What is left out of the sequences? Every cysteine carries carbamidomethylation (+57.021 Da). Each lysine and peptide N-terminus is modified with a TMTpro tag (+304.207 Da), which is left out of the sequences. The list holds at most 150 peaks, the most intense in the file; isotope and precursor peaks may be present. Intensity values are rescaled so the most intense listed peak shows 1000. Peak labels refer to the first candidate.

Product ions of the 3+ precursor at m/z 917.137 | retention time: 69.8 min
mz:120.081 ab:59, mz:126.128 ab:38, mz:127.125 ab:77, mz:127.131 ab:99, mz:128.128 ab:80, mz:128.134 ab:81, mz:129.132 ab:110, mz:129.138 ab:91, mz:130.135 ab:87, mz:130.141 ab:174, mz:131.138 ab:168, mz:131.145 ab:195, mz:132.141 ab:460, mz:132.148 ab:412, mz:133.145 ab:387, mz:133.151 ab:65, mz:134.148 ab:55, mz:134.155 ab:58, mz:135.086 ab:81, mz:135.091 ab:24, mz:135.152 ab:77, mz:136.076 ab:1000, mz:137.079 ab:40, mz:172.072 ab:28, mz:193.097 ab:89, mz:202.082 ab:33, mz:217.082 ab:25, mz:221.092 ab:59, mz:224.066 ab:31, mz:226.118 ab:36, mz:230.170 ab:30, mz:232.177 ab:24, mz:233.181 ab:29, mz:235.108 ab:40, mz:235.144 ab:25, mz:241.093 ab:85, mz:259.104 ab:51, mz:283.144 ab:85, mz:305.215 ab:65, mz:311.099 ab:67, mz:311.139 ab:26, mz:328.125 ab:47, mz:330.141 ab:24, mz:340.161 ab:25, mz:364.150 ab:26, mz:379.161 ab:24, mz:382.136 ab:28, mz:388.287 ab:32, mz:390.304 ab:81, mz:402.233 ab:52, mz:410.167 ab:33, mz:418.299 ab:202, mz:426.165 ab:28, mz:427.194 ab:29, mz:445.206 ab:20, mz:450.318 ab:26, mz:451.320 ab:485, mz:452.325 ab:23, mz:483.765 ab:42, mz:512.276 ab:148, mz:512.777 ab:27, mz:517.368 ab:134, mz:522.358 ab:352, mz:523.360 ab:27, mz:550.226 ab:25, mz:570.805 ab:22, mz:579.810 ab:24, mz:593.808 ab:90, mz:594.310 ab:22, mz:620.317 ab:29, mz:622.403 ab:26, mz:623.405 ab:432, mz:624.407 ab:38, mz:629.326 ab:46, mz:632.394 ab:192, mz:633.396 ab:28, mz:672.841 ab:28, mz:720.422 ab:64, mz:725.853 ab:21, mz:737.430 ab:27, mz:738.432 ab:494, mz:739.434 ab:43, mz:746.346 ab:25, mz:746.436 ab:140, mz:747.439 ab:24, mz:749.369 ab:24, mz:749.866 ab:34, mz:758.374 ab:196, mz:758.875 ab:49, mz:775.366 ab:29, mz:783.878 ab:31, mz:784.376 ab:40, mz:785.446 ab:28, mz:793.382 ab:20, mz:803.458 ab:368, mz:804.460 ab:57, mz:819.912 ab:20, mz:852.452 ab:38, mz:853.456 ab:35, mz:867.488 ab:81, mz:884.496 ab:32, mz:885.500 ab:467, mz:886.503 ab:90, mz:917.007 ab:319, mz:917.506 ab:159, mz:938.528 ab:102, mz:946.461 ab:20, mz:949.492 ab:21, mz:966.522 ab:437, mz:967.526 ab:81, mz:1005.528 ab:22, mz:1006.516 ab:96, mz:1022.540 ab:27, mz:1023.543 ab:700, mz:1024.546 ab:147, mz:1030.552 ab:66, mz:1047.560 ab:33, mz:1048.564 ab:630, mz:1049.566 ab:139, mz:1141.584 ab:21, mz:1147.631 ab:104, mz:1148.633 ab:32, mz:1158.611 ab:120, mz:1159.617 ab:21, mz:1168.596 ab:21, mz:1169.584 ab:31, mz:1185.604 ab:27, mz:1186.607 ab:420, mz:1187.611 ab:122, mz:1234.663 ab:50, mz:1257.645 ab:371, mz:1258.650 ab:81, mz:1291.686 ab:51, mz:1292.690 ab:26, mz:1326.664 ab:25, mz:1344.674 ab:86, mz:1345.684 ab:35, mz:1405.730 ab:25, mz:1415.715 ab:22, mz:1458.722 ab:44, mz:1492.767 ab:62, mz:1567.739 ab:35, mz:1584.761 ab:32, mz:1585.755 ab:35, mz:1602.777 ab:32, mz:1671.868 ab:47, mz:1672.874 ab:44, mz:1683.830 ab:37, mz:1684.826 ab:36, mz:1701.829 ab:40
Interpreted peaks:
  451.320 y1
  522.358 y2
  623.405 y3
  738.432 y4
  885.500 y5
  1048.564 y6
  1147.631 y7
  1234.663 y8
  1291.686 y9
  1405.730 y10
  1492.767 y11
  418.299 b1
  517.368 b2
  632.394 b3
  746.436 b4
  803.458 b5
  966.522 b6
  1023.543 b7
  1186.607 b8
  1257.645 b9
  1344.674 b10
  1458.722 b11
  1602.777 b13
  1701.829 b14
  720.422 y4-H2O
  867.488 y5-H2O
  1030.552 y6-H2O
  785.446 b5-H2O
  949.492 b6-NH3
  1005.528 b7-H2O
  1006.516 b7-NH3
  1168.596 b8-H2O
  1169.584 b8-NH3
  1326.664 b10-H2O
  1584.761 b13-H2O
  1585.755 b13-NH3
  1683.830 b14-H2O
  390.304 a1
  938.528 a6
  1158.611 a8
  172.072 int. NG
  193.097 int. GY-CO
  202.082 int. SN
  217.082 int. DT
  221.092 int. GY
  235.108 int. YA
  241.093 int. SNG-H2O
  259.104 int. SNG
  283.144 int. YF-CO
  311.139 int. YF
  330.141 int. ASNG
  364.150 int. FDT
  379.161 int. GYAS
  426.165 int. YFD
  120.081 Imm-F
  136.076 Imm-Y
  305.215 tag ion
  126.128 reporter
  127.125 reporter
  127.131 reporter
  128.128 reporter
  128.134 reporter
  129.132 reporter
  129.138 reporter
  130.135 reporter
  130.141 reporter
  131.138 reporter
  131.145 reporter
  132.141 reporter
  132.148 reporter
  133.145 reporter
  133.151 reporter
  134.148 reporter
  134.155 reporter
  135.152 reporter
  137.079 Imm-Y M+1
  452.325 y1 M+1
  523.360 y2 M+1
  624.407 y3 M+1
  633.396 b3 M+1
  739.434 y4 M+1
  747.439 b4 M+1
  804.460 b5 M+1
  886.503 y5 M+1
  967.526 b6 M+1
  1024.546 b7 M+1
  1049.566 y6 M+1
  1148.633 y7 M+1
  1159.617 a8 M+1
  1187.611 b8 M+1
  1258.650 b9 M+1
  1292.690 y9 M+1
  1345.684 b10 M+1
  1684.826 b14-H2O M+1
Peptide matches: {"IVDNGYGYASNGSVYFDTAK": 0.99}
Modifications: only the fixed ones; Molecular formula: C112[13C]14H187N25[15N]4O39; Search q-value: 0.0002; Protein: Cysteine--tRNA ligase, cytoplasmic (Cars1, Q9ER72); Residues: 338-357; Order not fixed by the main ion series: none

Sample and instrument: Organism: Mus musculus. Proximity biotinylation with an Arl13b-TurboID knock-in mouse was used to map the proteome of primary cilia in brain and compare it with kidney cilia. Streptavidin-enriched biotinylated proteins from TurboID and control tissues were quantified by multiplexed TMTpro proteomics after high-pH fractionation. Proteins were subjected to digestion with trypsin. MS2 fragmentation method: HCD.